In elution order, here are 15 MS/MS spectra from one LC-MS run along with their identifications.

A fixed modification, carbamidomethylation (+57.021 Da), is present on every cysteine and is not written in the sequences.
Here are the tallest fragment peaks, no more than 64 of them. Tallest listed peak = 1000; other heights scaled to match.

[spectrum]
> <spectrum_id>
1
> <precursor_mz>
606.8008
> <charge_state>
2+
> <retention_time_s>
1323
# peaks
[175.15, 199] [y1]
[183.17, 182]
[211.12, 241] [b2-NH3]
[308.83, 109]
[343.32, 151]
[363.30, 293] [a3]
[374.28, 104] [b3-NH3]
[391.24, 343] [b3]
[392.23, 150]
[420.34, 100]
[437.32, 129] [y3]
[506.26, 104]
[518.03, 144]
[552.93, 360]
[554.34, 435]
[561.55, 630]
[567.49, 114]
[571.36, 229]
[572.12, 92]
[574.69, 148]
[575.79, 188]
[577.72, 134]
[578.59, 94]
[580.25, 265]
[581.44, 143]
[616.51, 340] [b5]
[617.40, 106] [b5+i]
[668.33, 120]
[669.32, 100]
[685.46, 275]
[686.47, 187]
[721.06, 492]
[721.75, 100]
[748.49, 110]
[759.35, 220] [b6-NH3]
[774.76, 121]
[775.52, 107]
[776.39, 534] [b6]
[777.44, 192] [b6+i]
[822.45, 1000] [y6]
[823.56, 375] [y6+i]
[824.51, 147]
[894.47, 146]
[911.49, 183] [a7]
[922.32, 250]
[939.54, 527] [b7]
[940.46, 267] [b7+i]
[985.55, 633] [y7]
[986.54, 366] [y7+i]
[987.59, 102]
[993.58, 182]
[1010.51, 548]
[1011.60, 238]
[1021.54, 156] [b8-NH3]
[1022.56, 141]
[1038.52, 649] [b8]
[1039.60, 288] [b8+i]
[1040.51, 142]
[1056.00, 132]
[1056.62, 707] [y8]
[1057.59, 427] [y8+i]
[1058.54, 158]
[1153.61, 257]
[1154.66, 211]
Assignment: RAYPQCYVR
Match confidence: high
Other contenders: none close
Modifications: only the fixed ones | Bond coverage: 7 of 8 | From protein: Ribulose bisphosphate carboxylase small subunit, chloroplastic (RBCS, P16881)

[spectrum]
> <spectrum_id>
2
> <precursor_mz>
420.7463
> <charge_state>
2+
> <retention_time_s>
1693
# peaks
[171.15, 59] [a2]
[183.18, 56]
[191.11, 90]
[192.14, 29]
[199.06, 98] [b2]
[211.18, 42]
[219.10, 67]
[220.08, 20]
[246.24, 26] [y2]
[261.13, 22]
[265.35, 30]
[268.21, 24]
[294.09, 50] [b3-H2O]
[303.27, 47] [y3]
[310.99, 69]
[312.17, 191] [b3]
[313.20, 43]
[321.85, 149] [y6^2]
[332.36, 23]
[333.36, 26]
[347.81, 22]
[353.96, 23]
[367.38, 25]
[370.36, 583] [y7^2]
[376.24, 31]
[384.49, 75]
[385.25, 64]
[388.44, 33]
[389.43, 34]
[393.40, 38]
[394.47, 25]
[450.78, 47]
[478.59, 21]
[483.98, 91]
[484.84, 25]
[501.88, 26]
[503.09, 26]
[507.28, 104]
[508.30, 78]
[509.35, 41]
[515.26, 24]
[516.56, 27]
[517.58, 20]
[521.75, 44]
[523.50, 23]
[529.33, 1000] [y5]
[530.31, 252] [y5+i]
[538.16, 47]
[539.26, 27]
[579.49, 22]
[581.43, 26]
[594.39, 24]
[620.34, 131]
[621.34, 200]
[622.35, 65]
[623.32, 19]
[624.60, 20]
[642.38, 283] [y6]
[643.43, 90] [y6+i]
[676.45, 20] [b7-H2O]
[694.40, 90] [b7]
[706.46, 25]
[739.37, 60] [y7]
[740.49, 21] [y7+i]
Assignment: TPIPEGVK
Match confidence: high
Other contenders: none close
Modifications: none | Bond coverage: 6 of 7 | From protein: 60S large subunit ribosomal protein uL6 (A0A7L5NU69)

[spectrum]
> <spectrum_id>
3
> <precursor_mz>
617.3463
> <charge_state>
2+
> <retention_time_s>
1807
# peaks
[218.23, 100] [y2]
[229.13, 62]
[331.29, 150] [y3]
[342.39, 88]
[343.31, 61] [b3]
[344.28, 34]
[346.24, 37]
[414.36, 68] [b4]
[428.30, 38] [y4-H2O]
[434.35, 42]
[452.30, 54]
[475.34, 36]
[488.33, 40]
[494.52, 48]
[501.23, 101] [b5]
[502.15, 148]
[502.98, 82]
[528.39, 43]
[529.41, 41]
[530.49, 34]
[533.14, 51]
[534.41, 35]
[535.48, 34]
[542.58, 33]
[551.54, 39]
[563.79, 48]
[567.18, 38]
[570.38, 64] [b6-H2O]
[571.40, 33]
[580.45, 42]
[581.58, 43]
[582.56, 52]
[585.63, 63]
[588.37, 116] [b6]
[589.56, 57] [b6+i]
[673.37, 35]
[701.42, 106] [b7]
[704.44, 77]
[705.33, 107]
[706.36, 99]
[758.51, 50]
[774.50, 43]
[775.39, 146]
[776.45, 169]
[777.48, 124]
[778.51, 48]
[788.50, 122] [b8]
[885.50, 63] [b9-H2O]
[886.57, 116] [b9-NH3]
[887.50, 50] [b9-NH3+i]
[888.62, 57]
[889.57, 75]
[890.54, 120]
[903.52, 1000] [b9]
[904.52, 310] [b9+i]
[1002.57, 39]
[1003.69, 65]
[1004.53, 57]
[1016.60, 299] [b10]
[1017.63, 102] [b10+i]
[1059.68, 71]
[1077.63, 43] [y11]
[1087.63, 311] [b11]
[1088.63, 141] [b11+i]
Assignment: RVSASSLSDIAK
Match confidence: high
Other contenders: none close
Modifications: none | Bond coverage: 10 of 11 | From protein: Hypothetical central apparatus protein (E9NSF2)

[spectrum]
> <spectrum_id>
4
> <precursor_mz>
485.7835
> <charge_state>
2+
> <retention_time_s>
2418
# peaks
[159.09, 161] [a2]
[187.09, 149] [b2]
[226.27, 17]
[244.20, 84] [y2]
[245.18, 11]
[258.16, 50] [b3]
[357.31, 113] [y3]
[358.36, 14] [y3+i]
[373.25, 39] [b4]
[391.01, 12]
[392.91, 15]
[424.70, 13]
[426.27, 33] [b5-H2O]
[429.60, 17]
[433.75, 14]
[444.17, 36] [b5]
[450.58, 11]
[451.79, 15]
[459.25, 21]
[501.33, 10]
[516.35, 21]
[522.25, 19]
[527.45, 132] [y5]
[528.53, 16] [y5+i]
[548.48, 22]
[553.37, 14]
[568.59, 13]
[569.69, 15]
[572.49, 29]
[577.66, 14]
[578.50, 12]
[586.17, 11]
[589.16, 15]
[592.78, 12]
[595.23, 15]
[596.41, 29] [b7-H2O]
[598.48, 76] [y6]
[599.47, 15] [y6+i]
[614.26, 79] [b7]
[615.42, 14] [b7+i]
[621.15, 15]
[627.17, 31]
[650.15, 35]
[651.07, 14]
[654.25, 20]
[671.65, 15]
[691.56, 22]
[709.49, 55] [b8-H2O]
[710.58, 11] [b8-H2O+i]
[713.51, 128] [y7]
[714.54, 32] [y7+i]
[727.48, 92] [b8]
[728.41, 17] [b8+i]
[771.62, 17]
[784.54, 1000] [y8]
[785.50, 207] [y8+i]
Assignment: SVADAGILPK
Match confidence: high
Other contenders: none close
Modifications: none | Bond coverage: 6 of 9 | From protein: Hypothetical central apparatus protein (E9NSF2)

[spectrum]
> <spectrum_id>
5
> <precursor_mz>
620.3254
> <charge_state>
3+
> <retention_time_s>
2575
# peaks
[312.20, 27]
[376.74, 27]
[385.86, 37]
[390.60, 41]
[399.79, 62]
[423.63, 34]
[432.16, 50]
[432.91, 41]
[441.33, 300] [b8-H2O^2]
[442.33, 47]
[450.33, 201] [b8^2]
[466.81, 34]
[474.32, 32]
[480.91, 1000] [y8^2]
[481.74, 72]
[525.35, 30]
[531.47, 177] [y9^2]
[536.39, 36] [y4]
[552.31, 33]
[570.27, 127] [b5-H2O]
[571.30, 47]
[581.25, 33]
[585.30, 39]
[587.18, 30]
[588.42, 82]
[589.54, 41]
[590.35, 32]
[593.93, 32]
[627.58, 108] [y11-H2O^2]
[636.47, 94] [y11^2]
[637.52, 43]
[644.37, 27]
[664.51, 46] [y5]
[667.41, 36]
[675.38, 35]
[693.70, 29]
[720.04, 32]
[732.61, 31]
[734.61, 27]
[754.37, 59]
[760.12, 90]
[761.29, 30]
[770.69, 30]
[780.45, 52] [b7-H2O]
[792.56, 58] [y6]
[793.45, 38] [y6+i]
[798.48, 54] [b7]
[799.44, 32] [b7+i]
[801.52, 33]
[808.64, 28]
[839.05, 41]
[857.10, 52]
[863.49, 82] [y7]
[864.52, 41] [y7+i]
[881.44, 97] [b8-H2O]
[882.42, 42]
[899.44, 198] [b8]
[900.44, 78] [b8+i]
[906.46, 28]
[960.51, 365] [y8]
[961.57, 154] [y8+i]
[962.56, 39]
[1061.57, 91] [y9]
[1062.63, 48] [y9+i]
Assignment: EDKSQPLTPAQQELFK
Match confidence: high
Other contenders: none close
Modifications: none | Bond coverage: 7 of 15 | From protein: cAMP-dependent protein kinase catalytic subunit (EPK2, Q9SXP9)

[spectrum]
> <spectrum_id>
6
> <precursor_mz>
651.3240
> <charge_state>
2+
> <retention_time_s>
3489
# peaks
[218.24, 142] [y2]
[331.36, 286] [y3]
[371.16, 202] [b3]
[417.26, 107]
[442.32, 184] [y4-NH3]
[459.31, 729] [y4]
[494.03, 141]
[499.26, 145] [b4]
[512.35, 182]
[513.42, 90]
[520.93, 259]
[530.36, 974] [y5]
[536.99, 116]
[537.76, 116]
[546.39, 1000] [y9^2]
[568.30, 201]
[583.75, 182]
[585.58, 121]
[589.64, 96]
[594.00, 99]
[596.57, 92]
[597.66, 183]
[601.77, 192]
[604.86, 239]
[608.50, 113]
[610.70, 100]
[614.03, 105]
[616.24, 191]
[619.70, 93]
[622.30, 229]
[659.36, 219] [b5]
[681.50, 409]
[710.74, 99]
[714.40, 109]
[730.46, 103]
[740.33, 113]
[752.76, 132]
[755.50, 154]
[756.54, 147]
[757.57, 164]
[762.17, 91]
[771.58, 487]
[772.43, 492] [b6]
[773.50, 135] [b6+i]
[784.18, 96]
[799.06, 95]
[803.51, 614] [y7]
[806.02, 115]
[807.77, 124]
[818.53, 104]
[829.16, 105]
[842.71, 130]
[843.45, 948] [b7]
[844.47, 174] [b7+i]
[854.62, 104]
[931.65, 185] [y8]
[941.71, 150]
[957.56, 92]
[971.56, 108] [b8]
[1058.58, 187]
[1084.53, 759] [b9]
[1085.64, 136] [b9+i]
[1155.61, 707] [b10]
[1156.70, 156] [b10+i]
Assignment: [-17.0265]-QVCQCLAQIAK
Match confidence: high
Other contenders: none close
Modifications: cyclisation to pyroglutamate on the N-terminus | Bond coverage: 9 of 10 | From protein: Hypothetical central apparatus protein (E9NSF2)

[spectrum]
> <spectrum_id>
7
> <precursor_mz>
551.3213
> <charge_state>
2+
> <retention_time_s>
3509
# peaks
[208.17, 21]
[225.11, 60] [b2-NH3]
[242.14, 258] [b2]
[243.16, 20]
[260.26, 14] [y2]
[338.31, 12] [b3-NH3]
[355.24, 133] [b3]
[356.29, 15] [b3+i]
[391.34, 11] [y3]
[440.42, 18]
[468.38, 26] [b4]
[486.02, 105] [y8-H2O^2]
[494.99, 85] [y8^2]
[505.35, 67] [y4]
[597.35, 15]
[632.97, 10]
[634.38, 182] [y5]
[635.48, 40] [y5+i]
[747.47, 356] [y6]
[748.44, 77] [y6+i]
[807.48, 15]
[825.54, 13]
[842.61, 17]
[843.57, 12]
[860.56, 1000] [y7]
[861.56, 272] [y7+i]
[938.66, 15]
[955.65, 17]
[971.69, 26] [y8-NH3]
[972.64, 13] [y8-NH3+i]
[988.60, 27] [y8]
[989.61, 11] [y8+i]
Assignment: IQLLENMLK
Match confidence: high
Other contenders: none close
Modifications: none | Bond coverage: 7 of 8 | From protein: Phosphoglycerate kinase (PGKS, Q66PT2)

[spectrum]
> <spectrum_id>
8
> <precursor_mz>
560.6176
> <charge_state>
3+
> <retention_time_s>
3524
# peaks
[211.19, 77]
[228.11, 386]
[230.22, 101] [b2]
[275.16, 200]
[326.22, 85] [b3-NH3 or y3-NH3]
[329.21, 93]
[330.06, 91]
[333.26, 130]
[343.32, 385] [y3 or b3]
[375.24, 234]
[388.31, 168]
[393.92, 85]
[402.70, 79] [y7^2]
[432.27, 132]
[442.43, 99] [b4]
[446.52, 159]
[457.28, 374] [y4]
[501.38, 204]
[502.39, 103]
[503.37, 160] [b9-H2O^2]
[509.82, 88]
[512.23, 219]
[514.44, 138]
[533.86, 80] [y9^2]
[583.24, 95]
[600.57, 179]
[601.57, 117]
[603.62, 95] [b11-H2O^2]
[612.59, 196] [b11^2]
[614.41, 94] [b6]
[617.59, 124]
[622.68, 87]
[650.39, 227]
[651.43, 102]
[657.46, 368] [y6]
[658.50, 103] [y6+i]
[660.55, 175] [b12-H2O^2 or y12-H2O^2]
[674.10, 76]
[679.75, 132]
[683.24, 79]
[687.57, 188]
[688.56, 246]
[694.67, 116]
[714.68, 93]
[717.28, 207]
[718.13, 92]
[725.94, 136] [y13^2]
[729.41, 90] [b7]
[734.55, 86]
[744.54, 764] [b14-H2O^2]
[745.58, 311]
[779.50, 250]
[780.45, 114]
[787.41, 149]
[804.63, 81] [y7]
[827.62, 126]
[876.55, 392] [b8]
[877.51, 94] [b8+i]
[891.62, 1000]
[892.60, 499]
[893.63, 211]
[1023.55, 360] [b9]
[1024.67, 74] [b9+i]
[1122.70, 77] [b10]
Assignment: TQIVGDDFFVTNPAR
Match confidence: high
Other contenders: none close
Modifications: none | Bond coverage: 8 of 14 | From protein: phosphopyruvate hydratase (eno29, Q9LEK6)

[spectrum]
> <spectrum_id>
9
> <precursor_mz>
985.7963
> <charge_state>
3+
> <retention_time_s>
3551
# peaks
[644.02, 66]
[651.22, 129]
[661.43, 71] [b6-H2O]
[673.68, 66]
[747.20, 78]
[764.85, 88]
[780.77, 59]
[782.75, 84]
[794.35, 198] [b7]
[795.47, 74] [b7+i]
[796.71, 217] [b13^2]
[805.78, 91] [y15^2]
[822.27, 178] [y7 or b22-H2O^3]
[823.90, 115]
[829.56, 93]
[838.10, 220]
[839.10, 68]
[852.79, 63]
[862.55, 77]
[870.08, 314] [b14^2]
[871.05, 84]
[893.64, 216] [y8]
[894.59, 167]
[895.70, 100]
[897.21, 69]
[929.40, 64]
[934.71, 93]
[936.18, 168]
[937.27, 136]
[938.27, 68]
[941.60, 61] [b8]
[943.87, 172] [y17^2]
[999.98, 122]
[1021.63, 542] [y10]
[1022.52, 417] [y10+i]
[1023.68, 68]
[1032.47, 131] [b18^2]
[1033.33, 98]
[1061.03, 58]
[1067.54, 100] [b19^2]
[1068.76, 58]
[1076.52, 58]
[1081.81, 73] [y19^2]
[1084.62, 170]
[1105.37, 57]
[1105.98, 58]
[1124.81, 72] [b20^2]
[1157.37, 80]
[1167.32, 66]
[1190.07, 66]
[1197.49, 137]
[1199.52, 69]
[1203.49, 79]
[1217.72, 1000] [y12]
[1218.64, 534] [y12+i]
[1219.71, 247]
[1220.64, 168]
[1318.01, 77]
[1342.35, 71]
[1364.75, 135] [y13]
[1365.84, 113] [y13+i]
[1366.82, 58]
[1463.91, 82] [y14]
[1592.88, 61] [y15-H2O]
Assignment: HADNKIDFQEFM[+15.9949]VM[+15.9949]PVGAANFSEGLR
Match confidence: fairly high
Other contenders: none close
Modifications: oxidation on M12 and oxidation on M14 | Bond coverage: 11 of 25 | From protein: phosphopyruvate hydratase (eno02, Q9LEK7)

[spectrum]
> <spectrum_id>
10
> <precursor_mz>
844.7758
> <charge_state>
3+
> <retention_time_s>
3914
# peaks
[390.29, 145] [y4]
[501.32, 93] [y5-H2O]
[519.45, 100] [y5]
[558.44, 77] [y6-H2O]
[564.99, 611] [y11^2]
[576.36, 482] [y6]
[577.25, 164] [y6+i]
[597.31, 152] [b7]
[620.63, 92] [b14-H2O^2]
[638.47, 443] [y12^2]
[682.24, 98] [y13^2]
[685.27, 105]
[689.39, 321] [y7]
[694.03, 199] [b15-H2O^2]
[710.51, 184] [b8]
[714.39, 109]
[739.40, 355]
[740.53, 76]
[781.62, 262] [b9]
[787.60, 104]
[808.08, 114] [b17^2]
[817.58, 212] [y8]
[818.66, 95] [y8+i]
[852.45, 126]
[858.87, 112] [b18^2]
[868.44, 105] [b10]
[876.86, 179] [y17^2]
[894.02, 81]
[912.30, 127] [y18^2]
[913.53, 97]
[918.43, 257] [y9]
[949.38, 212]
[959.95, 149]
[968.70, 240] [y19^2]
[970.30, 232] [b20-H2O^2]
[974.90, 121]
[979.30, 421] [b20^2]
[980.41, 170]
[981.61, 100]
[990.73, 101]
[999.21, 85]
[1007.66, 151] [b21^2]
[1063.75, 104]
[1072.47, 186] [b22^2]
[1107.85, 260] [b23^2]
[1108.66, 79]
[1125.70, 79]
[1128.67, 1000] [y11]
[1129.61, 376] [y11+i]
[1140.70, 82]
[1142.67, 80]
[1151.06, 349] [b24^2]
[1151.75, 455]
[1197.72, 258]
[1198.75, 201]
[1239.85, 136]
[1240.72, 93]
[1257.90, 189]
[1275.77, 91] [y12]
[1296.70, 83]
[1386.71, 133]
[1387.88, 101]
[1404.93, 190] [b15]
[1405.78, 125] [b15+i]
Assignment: VAGANAILASNTSSFPITQLGEASGR
Match confidence: high
Other contenders: none close
Modifications: none | Bond coverage: 15 of 25 | From protein: 3-hydroxyacyl-CoA dehydrogenase (Q84T13)

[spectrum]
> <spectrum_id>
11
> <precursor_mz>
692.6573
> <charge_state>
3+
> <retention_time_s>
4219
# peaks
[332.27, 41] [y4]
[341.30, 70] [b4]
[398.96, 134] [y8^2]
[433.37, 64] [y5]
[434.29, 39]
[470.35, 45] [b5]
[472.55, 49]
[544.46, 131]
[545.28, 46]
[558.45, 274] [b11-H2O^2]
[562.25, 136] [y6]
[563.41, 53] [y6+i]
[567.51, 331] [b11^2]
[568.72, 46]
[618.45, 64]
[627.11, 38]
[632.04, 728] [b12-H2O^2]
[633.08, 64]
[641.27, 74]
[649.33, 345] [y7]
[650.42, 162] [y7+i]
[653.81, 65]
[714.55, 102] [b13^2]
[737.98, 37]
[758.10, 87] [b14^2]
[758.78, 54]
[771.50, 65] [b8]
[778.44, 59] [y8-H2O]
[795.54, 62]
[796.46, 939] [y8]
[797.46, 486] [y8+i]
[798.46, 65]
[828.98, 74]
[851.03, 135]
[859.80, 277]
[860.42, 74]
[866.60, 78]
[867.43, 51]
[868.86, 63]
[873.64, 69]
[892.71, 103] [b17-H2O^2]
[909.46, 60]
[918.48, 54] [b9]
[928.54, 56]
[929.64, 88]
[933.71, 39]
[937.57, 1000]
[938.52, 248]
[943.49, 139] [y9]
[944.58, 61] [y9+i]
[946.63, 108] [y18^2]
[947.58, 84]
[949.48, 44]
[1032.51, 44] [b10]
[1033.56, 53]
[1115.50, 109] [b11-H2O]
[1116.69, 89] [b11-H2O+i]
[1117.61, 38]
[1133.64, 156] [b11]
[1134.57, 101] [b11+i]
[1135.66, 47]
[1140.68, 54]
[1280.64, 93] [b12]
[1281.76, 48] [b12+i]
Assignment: AIGVEDDAFNTFFSETGAGK
Match confidence: high
Other contenders: none close
Modifications: none | Bond coverage: 12 of 19

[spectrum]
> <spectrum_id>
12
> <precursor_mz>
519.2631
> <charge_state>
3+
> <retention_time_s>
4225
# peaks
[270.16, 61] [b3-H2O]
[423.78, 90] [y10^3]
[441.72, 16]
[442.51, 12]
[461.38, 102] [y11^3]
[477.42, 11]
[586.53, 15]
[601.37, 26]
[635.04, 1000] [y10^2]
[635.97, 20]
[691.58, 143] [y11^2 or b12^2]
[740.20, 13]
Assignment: SSIPFVHFFDGFR
Match confidence: fairly high
Other contenders: none close
Modifications: none | Bond coverage: 2 of 12 | From protein: Pyruvate dehydrogenase [NADP(+)], mitochondrial (PNO, Q94IN5)

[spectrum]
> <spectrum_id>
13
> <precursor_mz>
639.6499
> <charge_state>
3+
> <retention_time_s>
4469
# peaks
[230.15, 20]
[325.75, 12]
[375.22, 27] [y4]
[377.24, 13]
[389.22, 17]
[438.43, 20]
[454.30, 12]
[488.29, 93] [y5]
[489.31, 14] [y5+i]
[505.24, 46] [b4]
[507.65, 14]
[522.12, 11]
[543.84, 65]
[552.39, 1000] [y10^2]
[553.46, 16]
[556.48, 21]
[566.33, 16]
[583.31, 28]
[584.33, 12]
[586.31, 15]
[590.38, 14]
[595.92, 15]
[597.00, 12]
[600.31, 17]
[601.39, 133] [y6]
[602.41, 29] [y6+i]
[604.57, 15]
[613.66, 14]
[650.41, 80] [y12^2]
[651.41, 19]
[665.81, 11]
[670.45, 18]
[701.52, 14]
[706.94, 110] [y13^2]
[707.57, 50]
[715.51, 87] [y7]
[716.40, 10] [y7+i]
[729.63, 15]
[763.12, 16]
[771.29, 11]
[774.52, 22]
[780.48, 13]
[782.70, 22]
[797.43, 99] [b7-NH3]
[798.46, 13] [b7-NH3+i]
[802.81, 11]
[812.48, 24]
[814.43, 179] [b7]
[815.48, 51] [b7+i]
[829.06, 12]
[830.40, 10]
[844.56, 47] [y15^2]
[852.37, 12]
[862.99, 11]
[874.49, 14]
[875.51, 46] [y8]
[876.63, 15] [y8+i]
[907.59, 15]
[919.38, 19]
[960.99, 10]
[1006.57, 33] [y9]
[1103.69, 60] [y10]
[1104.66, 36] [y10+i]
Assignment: DNFQLPVPMCNIINGGK
Match confidence: high
Other contenders: none close
Modifications: only the fixed ones | Bond coverage: 10 of 16 | From protein: phosphopyruvate hydratase (eno29, Q9LEK6)

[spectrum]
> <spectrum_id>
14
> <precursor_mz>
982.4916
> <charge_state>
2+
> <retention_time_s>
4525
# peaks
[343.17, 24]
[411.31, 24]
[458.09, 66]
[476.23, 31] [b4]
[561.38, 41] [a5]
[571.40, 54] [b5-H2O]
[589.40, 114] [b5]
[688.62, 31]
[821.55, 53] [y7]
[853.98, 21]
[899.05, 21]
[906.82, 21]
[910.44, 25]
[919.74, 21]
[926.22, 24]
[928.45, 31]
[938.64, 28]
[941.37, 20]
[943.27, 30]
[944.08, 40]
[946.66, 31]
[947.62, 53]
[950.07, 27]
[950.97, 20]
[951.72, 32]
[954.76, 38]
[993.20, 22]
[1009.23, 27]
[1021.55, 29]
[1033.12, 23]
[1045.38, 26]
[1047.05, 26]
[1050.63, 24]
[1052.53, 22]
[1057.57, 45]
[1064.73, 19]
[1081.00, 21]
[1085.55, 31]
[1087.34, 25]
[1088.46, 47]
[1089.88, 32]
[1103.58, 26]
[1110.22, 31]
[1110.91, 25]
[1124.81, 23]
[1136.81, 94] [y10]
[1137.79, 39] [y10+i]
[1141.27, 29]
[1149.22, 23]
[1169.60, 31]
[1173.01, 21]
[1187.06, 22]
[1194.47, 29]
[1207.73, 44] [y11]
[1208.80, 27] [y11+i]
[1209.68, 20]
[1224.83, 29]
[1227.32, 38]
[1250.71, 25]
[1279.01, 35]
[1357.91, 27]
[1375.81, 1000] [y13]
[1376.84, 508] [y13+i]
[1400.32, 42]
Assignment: IDCSIPAADSIFDADLLK
Match confidence: fairly high
Other contenders: none close
Modifications: only the fixed ones | Bond coverage: 5 of 17 | From protein: Large ribosomal subunit protein eL22 (A0A7L5NWK6)

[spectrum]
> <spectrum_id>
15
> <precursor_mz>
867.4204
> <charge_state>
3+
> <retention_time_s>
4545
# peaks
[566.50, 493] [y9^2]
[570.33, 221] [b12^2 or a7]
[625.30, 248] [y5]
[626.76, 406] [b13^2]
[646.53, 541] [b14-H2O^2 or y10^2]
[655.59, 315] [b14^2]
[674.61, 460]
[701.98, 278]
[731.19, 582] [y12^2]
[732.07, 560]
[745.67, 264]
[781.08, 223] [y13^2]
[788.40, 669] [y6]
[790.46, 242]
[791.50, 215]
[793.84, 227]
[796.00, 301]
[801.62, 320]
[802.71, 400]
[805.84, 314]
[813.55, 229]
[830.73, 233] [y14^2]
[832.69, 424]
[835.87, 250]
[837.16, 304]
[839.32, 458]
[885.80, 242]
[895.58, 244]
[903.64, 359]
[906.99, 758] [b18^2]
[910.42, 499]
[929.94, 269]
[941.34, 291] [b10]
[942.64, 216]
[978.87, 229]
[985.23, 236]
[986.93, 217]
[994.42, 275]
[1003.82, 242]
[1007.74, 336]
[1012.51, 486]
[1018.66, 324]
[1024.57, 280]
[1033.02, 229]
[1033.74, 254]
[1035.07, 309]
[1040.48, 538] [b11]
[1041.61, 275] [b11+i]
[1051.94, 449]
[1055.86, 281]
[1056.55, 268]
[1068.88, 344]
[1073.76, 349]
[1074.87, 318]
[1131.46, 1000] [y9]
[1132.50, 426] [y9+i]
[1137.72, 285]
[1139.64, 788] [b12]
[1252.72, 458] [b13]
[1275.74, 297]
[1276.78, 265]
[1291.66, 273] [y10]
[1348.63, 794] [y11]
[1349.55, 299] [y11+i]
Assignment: GPSVADADVEVVIGCPFVYADYTR
Match confidence: fairly high
Other contenders: none close
Modifications: only the fixed ones | Bond coverage: 8 of 23 | From protein: Triosephosphate isomerase (Q6VEG6)

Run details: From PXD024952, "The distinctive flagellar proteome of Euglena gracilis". The sample is from Euglena gracilis. Protease: trypsin. MS instrument: LTQ Orbitrap Velos | fragmentation: CID. Fragment masses are of low resolution, good to about 0.5 m/z.